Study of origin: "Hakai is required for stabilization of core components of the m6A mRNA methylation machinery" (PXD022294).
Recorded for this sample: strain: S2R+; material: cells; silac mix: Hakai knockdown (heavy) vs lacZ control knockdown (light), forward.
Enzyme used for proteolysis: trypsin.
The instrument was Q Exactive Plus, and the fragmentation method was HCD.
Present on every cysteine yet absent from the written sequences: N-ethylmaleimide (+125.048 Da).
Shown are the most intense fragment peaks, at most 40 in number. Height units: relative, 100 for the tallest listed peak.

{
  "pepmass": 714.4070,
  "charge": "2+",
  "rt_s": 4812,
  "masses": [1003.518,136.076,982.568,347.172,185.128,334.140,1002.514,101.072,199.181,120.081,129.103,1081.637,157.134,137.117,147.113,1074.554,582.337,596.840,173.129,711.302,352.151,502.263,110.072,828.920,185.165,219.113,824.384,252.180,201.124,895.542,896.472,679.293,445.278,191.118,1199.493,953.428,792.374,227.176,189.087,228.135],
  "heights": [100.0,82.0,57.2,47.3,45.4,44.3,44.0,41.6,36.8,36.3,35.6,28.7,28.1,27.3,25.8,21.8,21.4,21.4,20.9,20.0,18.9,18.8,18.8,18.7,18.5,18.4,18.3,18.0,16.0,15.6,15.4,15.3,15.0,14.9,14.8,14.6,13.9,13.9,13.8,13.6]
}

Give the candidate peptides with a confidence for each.
  FAQVSSLIHAQVK - 0.99

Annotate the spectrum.
y1 147.113
y4 445.278
y5 582.337
y8 895.542
y9 982.568
y10 1081.637
b2 219.113
b3 347.172
y1-H2O 129.103
y11-NH3++ 596.840
a2 191.118
immonium Q 101.072
immonium H 110.072
immonium F 120.081